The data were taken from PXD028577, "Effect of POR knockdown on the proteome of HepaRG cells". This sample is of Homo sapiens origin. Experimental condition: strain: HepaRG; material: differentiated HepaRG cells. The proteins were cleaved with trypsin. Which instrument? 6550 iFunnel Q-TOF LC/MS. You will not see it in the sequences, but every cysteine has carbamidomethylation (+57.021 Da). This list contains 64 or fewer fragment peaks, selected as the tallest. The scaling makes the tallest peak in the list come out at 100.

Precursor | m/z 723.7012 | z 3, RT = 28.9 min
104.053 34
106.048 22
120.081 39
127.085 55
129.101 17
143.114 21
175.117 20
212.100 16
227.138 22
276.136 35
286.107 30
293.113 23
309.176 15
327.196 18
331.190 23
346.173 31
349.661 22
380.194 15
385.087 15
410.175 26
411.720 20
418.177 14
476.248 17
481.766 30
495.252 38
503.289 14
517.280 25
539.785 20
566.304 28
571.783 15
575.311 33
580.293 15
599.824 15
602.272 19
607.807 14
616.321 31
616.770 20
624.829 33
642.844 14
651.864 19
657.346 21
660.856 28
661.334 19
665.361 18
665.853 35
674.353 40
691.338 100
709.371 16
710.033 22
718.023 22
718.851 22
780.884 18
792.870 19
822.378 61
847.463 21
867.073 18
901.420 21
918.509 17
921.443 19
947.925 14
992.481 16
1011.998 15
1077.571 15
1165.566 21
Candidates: unknown